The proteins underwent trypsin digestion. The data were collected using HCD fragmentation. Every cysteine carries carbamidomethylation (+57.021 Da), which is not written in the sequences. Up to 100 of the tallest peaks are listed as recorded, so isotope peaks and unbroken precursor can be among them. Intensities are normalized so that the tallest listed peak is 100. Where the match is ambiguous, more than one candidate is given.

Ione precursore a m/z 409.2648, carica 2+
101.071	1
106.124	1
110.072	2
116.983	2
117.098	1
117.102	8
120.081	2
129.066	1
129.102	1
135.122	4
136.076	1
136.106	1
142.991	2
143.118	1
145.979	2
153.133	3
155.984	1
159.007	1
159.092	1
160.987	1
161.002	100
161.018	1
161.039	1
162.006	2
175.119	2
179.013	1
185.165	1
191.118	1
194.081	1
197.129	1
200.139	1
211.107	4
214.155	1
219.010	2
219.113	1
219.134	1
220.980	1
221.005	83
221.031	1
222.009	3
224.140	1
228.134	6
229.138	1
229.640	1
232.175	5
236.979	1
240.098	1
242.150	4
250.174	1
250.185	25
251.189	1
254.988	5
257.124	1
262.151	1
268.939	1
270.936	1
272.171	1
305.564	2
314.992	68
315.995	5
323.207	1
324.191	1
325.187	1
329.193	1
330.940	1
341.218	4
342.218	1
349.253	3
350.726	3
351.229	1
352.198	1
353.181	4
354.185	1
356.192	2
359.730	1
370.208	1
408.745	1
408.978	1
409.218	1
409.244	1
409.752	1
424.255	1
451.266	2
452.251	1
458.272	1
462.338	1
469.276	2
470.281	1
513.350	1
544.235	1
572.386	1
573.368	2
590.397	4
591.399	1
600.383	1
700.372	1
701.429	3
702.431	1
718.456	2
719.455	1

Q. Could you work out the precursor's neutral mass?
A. 816.515 Da, which is the difference m/z − 1.00728 multiplied by 2.

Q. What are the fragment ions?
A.
101.071 imm(Q)
135.122 y1-H2O
136.106 y1-NH3
153.133 y1
200.139 a2
211.107 b2-NH3
228.134 b2
229.138 b2 13C
232.175 y2-H2O
250.185 y2
251.189 y2 13C
349.253 y3
356.192 b3
359.730 y6++
451.266 b4-H2O
452.251 b4-NH3
462.338 y4
469.276 b4
470.281 b4 13C
573.368 y5-NH3
590.397 y5
591.399 y5 13C
701.429 y6-NH3
702.431 y6-NH3 13C
718.456 y6
719.455 y6 13C

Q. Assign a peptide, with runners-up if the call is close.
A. VQQLVPK[+6.0201]
Probability: 0.99
Competing matches: none found

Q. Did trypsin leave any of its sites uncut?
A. No.

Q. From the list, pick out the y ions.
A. y1, y2, y3, y4, y5 and y6.

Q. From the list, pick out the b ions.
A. b2, b3 and b4.